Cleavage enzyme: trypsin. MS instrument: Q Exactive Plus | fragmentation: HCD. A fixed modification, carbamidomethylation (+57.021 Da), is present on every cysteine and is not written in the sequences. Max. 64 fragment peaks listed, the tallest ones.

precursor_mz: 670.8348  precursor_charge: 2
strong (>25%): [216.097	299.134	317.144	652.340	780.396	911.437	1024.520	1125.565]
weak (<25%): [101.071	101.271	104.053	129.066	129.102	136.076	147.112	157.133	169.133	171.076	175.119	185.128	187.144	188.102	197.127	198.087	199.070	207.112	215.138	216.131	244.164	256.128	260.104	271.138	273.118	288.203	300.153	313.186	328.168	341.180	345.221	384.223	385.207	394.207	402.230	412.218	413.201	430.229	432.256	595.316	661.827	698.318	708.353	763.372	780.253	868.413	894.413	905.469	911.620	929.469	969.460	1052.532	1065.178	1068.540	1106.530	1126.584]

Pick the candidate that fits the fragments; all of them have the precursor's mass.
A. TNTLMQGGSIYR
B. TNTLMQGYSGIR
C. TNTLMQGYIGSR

The answer is TNTLMQGYSGIR, option B. Match counts for b and y ions: 10 for A, 13 for B and 11 for C.

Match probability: 0.99
Peak labels:
911.437: y8
780.396: y7
652.340: y6
216.097: b2
317.144: b3
1024.520: y9
299.134: b3-H2O
1125.565: y10
175.119: y1
412.218: b4-H2O
432.256: y4
136.076: Y immonium
187.144: int TL-CO
763.372: y7-NH3
430.229: b4
345.221: y3
215.138: int TL
595.316: y5
199.070: b2-NH3
661.827: p-H2O 2+
198.087: b2-H2O
402.230: a4
288.203: y2
101.071: Q immonium
188.102: a2
104.053: M immonium
894.413: y8-NH3
413.201: b4-NH3
197.127: int TL-H2O
260.104: int MQ